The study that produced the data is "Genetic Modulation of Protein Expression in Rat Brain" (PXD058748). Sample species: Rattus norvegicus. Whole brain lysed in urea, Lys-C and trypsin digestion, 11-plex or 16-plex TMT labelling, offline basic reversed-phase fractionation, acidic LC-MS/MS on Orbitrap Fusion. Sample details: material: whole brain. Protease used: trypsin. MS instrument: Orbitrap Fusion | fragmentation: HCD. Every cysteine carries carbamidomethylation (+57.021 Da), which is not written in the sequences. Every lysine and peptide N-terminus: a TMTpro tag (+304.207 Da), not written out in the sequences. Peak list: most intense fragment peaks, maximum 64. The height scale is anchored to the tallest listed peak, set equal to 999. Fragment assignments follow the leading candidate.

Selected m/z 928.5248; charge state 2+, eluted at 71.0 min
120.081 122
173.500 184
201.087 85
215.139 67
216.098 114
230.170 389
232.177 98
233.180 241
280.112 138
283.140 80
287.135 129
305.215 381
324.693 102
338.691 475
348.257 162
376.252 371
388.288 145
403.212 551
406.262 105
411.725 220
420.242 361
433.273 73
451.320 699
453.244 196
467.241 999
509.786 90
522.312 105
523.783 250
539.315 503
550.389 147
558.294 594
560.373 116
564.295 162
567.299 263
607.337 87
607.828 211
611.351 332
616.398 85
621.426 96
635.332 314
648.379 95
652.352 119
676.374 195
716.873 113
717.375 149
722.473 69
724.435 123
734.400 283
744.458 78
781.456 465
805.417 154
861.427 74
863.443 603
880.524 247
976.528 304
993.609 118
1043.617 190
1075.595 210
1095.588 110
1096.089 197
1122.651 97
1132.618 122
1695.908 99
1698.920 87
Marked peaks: 451.320: y1 | 611.351: y2 | 724.435: y3 | 781.456: y4 | 880.524: y5 | 993.609: y6 | 1122.651: y7 | 420.242: b1 | 564.295: b3 | 635.332: b4 | 734.400: b5 | 863.443: b6 | 976.528: b7 | 1075.595: b8 | 1132.618: b9 | 607.337: a4 | 216.098: int GSA | 305.215: tag ion
Sequence: DGSAVEIVGLCK (very strong)
Modified residues: only the fixed ones
Mass error: -1.1 ppm
Matched intensity: 36%
Bonds covered: 10 of 11
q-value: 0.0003
Source protein: Glycogen debranching enzyme (Agl, A6HVA9)
Protein positions: 1280-1291
Measured neutral mass: 1855.035 Da
Order taken from the database: G2-S3